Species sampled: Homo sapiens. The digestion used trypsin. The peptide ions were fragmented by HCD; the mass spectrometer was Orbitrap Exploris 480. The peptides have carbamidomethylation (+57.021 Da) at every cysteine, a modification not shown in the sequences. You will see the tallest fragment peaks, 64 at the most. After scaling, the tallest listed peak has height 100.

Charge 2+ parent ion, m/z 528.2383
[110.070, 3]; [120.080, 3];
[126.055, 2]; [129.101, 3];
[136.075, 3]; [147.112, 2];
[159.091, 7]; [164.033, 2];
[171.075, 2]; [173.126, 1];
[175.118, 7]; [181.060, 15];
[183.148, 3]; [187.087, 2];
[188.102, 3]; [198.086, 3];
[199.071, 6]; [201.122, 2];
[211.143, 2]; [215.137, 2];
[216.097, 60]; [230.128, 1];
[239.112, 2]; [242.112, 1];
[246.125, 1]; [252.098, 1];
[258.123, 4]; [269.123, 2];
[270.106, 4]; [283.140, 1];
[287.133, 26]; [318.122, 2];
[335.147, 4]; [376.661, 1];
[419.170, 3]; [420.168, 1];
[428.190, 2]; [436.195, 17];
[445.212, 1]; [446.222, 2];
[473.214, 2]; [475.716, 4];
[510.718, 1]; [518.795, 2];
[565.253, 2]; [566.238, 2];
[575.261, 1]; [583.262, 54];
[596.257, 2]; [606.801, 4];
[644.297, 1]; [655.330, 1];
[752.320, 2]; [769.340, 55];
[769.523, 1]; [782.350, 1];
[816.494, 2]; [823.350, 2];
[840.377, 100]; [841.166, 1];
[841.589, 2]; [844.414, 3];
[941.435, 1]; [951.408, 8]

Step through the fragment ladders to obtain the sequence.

Converting the precursor at m/z 528.2383 (2+) to neutral mass gives 1054.462 Da.

The y ladder begins at 19.018 (water plus a proton) and is read from the C-terminus:
y1 175.118: +156.100 = R
y2 335.147: +160.029 = C(+57.02)
y3 436.195: +101.048 = T
y4 583.262: +147.067 = F
y5 769.340: +186.078 = W
y6 840.377: +71.037 = A
The whole peptide (MH+) lies 215.09 above the last y ion, matching a mass that would fit N + T, or Q + S

b series, read from the N-terminus, starting from a proton (1.007):
b2 216.097: +215.090 = a mass that would fit N + T, or Q + S
b3 287.133: +71.036 = A
b4 473.214: +186.081 = W

That gives [215.090 Da]AWFTCR; these steps do not settle the rest.

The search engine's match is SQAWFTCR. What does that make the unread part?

- SQ: calculated 215.091, observed 215.090
Whole peptide: calculated 1054.465 Da, measured 1054.462.

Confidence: 0.99
Fragment matches: imm(F) (120.080); imm(W) (159.091); y_1 (175.118); a_2 (188.102); b_2-H2O (198.086); b_2-NH3 (199.071); b_2 (216.097); AW-CO internal (230.128); AW internal (258.123); b_3-H2O (269.123); b_3-NH3 (270.106); b_3 (287.133); y_2-NH3 (318.122); y_2 (335.147); y_5-NH3^2 (376.661); y_3-NH3 (419.170); y_3 (436.195); b_4 (473.214); y_7-H2O^2 (475.716); y_4-H2O (565.253); y_4-NH3 (566.238); y_4 (583.262); y_5-NH3 (752.320); y_5 (769.340); y_6-NH3 (823.350); y_6 (840.377); y_7-NH3 (951.408)